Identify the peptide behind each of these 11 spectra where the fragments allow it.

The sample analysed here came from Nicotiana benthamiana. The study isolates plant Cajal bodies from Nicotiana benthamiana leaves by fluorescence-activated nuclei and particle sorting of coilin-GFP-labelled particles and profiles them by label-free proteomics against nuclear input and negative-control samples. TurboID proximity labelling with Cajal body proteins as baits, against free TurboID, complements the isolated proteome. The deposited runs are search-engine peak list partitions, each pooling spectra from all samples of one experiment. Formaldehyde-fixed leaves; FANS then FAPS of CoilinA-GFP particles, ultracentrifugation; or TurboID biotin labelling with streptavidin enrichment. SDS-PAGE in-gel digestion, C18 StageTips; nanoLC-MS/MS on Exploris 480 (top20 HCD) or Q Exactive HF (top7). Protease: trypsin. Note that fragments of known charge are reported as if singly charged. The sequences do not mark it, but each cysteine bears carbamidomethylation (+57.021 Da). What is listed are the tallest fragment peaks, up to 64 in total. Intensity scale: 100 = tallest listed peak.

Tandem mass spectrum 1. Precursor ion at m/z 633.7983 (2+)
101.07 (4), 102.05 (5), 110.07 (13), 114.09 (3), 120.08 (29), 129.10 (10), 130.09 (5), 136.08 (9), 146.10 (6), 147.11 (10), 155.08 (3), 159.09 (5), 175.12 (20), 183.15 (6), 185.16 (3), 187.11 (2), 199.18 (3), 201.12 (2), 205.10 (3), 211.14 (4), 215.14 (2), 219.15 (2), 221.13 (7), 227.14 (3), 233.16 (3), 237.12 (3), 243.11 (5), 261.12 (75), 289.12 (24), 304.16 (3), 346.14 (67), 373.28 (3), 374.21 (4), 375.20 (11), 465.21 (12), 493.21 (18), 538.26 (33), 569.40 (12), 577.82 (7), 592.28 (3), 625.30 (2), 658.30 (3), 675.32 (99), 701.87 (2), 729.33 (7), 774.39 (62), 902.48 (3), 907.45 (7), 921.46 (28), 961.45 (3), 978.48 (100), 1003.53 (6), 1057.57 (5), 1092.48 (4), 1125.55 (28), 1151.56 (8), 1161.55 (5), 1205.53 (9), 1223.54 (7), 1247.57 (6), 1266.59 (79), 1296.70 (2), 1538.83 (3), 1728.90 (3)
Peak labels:
* 102.05 = imm(E)
* 110.07 = imm(H)
* 120.08 = imm(F)
* 136.08 = imm(Y)
* 175.12 = y1
* 205.10 = internal FG
* 261.12 = a2
* 289.12 = b2
* 304.16 = y2
* 346.14 = b3
* 375.20 = y3
* 465.21 = a4
* 493.21 = b4
* 538.26 = y4
* 592.28 = b5
* 658.30 = y5-NH3
* 675.32 = y5
* 729.33 = b6
* 774.39 = y6
* 921.46 = y7
* 961.45 = y8-NH3
* 978.48 = y8
* 1092.48 = b9
* 1125.55 = y9
* 1266.59 = prec
Best hit: [Delta:H(2)C(2)]-DFGFVHYAER
Confidence: 0.85
Close rivals: something else, probability 0.15
Calculated monoisotopic mass: 1265.5829 Da
Bonds covered: 9 of 9

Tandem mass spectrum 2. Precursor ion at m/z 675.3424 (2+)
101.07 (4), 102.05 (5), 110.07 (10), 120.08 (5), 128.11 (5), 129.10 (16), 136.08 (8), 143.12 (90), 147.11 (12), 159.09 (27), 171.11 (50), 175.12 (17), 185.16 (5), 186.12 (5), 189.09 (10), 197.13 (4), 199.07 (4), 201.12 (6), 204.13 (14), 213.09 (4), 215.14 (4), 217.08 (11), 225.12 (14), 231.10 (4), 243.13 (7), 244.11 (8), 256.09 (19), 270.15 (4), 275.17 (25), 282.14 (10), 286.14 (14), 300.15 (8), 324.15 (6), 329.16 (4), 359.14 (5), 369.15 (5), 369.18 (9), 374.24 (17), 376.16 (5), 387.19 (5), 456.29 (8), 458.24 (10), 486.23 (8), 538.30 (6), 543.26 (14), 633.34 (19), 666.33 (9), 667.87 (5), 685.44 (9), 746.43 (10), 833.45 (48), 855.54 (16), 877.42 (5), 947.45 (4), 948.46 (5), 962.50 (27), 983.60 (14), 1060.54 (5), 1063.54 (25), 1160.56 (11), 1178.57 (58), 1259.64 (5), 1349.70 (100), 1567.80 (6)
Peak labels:
* 102.05 = imm(E)
* 129.10 = y1-H2O
* 143.12 = a2
* 147.11 = y1
* 171.11 = b2
* 186.12 = y2-H2O
* 189.09 = internal DT-CO
* 199.07 = internal DT-H2O
* 201.12 = internal SL
* 204.13 = y2
* 213.09 = internal TE-H2O
* 217.08 = internal DT
* 231.10 = internal TE
* 275.17 = y3
* 286.14 = b3
* 369.18 = b4-H2O
* 374.24 = y4
* 387.19 = b4
* 633.34 = y6
* 666.33 = prec-NH3^2
* 746.43 = y7
* 833.45 = y8
* 962.50 = y9
* 1063.54 = y10
* 1160.56 = y11-H2O
* 1178.57 = y11
Best hit: AVDTESLCVVAGK via the M+1 peak
Confidence: 0.99
Calculated monoisotopic mass: 1347.6704 Da
Bonds covered: 10 of 12

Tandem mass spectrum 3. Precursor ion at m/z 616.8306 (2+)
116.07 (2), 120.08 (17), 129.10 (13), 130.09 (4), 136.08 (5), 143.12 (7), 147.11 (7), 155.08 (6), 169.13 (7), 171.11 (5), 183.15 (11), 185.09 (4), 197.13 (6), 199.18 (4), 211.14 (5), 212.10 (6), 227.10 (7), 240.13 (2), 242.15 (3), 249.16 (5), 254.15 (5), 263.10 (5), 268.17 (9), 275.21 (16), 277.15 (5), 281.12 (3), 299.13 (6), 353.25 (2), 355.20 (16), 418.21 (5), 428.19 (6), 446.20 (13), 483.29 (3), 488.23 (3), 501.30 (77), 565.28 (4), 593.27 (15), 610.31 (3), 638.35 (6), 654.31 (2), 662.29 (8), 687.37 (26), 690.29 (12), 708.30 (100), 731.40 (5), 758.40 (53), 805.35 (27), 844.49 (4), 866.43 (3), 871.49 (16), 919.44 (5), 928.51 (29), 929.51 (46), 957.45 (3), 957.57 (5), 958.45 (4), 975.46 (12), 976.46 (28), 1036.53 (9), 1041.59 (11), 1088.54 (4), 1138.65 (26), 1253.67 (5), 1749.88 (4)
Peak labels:
* 120.08 = imm(F)
* 129.10 = y1-H2O
* 130.09 = y1-NH3
* 147.11 = y1
* 169.13 = a2
* 197.13 = b2
* 254.15 = b3
* 866.43 = y7
* 1036.53 = y9
Best hit: [Delta:H(2)C(2)]-VAGLQDFLESK
Confidence: 0.40
Close rivals: something else, probability 0.60

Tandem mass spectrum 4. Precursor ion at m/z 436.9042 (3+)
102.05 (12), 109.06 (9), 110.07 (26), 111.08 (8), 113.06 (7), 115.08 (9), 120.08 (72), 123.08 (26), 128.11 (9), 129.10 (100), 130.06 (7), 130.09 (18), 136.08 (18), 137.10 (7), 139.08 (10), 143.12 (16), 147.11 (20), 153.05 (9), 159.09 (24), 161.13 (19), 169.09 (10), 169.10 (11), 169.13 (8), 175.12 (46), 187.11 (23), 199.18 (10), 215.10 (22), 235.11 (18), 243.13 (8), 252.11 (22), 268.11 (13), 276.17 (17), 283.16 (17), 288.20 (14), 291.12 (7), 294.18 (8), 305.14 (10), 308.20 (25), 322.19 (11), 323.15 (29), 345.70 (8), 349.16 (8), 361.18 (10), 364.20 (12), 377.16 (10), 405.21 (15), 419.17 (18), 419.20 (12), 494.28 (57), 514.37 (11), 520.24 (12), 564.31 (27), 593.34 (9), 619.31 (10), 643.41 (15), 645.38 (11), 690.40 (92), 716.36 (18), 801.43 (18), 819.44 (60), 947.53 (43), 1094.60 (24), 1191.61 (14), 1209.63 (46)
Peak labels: none
Best hit: unidentified

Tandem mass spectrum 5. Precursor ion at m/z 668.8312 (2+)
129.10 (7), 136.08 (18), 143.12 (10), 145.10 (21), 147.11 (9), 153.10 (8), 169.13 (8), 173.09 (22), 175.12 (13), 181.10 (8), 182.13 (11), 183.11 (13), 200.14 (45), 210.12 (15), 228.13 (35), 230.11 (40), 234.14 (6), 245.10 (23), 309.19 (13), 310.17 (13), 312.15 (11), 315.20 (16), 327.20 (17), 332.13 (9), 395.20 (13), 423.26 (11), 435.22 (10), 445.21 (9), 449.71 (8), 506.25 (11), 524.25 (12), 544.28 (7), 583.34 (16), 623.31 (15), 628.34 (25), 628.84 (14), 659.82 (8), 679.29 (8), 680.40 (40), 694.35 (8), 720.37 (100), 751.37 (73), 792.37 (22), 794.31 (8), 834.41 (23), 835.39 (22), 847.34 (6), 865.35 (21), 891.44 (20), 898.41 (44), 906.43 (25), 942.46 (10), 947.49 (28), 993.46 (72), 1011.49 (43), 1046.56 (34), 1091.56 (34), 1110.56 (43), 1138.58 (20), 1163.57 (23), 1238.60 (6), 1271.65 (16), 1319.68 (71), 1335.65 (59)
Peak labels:
* 145.10 = a2
* 173.09 = b2
* 175.12 = y1
* 230.11 = b3
* 659.82 = prec-NH3^2
* 993.46 = y9
* 1163.57 = y11
* 1335.65 = prec
Best hit: TAGIGDGEIM[Oxidation]VTR via the M+1 peak
Confidence: 0.35
Close rivals: something else, probability 0.65

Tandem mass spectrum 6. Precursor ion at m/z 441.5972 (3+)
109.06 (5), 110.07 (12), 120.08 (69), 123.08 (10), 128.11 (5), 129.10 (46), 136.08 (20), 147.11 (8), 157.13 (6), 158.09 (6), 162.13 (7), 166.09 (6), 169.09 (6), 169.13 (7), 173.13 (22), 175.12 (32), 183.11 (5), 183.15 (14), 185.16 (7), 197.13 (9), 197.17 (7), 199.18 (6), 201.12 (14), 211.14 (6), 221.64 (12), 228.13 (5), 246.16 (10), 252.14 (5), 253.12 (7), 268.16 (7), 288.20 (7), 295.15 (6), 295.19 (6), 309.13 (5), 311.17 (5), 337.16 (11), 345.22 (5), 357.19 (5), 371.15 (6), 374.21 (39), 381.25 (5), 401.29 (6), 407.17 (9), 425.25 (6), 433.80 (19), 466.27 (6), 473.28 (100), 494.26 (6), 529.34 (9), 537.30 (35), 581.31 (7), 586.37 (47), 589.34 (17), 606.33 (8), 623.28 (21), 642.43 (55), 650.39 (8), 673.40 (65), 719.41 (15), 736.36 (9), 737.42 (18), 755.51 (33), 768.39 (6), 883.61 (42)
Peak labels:
* 158.09 = y1-NH3
* 175.12 = y1
* 246.16 = y2
* 252.14 = b2-H2O
* 253.12 = b2-NH3
* 268.16 = internal PVA
* 357.19 = y3-NH3
* 374.21 = y3
* 381.25 = internal PVAL
* 466.27 = b4
* 473.28 = y4
* 537.30 = b5
* 586.37 = y5
* 650.39 = b6
* 673.40 = y6
* 719.41 = b7-H2O
* 737.42 = b7
Best hit: [Delta:H(2)C(2)]-DKPVALSIVQAR
Confidence: 0.80
Close rivals: something else, probability 0.20

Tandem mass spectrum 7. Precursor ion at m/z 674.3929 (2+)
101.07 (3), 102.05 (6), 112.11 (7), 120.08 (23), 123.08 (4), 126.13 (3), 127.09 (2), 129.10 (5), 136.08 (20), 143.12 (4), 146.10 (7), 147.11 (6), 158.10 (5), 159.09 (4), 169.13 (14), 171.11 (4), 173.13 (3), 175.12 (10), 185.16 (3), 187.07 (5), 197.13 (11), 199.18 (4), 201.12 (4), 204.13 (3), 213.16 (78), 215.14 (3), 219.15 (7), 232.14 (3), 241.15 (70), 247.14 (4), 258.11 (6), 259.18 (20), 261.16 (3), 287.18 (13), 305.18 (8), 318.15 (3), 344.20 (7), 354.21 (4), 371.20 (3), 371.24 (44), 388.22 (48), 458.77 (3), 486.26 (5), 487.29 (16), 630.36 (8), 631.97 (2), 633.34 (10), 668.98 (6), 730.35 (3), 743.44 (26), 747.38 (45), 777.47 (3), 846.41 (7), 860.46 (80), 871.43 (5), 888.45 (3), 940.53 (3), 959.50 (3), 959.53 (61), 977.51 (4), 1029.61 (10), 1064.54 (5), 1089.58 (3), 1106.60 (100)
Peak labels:
* 102.05 = imm(E)
* 175.12 = y1
* 197.13 = b2-H2O
* 215.14 = b2
* 354.21 = b3-NH3
* 371.24 = b3
* 630.36 = y5
* 743.44 = y6
* 959.50 = b8
Best hit: TLRTMLENVIR via the M+2 peak
Confidence: 0.50
Close rivals: something else, probability 0.50

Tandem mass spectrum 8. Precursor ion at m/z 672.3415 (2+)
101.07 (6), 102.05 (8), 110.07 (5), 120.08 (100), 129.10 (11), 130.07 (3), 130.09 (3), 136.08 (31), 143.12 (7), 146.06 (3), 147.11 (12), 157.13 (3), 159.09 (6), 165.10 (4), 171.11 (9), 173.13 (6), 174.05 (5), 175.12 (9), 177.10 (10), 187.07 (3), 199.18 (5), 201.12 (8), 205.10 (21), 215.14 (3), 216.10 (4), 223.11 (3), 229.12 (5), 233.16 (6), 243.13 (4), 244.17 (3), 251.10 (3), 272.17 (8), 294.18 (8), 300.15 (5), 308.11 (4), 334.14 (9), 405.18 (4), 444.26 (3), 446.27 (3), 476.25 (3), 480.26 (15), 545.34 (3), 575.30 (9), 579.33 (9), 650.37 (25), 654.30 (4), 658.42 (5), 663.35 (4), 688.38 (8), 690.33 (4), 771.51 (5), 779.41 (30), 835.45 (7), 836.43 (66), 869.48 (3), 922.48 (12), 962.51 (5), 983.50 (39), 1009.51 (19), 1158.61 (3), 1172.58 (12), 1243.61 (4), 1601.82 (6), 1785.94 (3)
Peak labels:
* 120.08 = imm(F)
* 136.08 = imm(Y)
* 143.12 = a2
* 171.11 = b2
* 175.12 = y1
* 272.17 = y2
* 444.26 = y4
* 575.30 = y5
* 688.38 = y6
* 835.45 = y7
* 922.48 = y8
* 1009.51 = y9
* 1172.58 = y10
* 1243.61 = y11
Best hit: VAYSSFLMATPR via the M+1 peak
Confidence: 0.90
Calculated monoisotopic mass: 1341.6751 Da
Bonds covered: 10 of 11

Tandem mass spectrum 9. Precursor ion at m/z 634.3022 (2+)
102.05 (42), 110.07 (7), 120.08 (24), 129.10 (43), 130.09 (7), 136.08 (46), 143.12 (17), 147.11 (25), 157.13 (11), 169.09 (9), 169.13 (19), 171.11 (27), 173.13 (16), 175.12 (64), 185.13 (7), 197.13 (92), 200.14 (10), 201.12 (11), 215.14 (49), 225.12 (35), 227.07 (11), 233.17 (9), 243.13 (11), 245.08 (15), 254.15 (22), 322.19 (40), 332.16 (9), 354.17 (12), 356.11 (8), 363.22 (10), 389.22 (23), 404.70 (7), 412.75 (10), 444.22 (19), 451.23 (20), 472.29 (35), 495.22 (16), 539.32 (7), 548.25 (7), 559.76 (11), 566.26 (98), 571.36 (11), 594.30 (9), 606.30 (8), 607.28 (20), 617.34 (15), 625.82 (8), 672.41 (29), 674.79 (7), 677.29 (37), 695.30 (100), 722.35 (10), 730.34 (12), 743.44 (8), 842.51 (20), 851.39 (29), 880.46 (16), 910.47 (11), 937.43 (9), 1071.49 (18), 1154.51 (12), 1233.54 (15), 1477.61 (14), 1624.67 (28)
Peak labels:
* 102.05 = imm(E)
* 129.10 = y1-H2O
* 130.09 = y1-NH3
* 136.08 = imm(Y)
* 147.11 = y1
* 169.13 = a2
* 197.13 = b2
* 254.15 = b3
* 495.22 = y4
* 594.30 = y5
* 722.35 = y6
* 851.39 = y7
* 1071.49 = y9
Best hit: [Delta:H(2)C(2)]-LGGYEQVTSCK
Confidence: 0.45
Close rivals: something else, probability 0.55

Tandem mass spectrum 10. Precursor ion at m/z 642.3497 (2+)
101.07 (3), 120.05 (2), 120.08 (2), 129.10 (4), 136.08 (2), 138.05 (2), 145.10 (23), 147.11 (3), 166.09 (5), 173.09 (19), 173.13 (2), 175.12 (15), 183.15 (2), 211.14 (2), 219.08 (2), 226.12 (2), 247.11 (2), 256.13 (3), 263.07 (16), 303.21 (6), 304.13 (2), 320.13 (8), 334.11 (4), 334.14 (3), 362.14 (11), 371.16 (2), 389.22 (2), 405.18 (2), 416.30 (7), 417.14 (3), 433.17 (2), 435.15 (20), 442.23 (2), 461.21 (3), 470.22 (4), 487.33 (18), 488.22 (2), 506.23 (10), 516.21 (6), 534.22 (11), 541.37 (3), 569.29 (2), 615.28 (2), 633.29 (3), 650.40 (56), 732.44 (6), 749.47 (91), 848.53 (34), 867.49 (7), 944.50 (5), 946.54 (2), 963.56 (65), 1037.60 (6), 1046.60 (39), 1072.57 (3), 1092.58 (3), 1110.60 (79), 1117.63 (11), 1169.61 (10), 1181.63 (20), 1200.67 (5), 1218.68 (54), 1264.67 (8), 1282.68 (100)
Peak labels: none
Best hit: not identified

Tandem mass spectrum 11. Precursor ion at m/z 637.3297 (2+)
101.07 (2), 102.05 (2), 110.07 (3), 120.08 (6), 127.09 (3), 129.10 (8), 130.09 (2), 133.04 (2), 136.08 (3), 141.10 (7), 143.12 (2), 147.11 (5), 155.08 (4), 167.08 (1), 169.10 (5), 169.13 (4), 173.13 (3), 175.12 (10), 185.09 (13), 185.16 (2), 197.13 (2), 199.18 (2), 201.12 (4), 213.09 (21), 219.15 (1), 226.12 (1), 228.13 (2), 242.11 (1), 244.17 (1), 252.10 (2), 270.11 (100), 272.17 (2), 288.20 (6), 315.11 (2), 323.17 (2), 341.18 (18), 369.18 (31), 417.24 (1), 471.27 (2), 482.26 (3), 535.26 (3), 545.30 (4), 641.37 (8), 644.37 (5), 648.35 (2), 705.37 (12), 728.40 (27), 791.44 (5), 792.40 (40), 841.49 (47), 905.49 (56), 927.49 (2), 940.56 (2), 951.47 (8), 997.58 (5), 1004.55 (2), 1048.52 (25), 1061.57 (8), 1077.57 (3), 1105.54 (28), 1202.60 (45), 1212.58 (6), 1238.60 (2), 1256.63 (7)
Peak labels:
* 173.13 = internal IS-CO
* 175.12 = y1
* 185.09 = a2
* 201.12 = internal IS
* 213.09 = b2
* 228.13 = internal LN
* 242.11 = a3
* 252.10 = b3-H2O
* 270.11 = b3
* 341.18 = a4
* 369.18 = b4
* 471.27 = y4-CH4SO
* 482.26 = b5
* 535.26 = y4
* 641.37 = y6-CH4SO
* 648.35 = y5
* 705.37 = y6
* 728.40 = y7-CH4SO
* 792.40 = y7
* 841.49 = y8-CH4SO
* 905.49 = y8
* 940.56 = y9-CH4SO
* 997.58 = y10-CH4SO
* 1004.55 = y9
* 1061.57 = y10
Best hit: [Delta:H(2)C(2)]-DAGVISGLNVM[Oxidation]R
Confidence: 0.80
Close rivals: something else, probability 0.20